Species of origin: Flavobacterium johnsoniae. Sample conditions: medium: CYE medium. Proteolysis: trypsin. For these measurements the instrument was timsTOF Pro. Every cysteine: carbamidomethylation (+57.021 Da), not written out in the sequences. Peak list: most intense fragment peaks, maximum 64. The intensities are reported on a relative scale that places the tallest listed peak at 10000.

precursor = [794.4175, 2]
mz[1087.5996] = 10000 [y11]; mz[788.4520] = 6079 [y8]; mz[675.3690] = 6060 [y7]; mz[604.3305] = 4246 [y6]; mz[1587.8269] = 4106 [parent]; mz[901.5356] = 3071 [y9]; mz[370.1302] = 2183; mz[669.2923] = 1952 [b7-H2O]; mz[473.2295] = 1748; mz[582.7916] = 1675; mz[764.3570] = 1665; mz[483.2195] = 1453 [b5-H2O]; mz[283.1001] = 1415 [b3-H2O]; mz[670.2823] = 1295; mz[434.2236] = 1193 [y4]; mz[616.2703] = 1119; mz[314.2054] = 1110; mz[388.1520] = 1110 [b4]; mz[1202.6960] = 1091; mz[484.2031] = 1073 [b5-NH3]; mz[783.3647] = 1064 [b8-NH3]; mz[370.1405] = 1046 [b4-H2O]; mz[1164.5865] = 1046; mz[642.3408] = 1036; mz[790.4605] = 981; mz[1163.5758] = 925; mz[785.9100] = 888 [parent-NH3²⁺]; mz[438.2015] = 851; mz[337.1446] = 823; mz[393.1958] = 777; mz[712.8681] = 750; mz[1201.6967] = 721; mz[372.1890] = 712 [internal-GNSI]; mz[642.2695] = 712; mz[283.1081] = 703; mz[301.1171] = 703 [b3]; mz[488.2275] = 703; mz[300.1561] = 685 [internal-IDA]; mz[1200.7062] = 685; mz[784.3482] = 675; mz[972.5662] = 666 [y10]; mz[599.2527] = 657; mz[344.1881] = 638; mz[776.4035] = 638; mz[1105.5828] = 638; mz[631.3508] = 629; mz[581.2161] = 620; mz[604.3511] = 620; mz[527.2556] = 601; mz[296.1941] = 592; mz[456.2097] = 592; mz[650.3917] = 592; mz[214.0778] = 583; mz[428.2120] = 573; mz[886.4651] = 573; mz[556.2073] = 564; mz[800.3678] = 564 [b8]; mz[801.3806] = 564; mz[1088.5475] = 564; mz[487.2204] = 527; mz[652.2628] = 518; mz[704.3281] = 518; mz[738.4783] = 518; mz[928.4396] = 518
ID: EGNSIDAIIAGLTDAK, probability 0.99
Modifications: none
Chemical formula: C67H114N18O26
Theoretical neutral mass: 1586.8152 Da
Error: +3.3 ppm
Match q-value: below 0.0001
Protein: Transketolase (SAMN05444388_10326, A0A1M7E1N8)
Precursor neutral mass: 1586.820 Da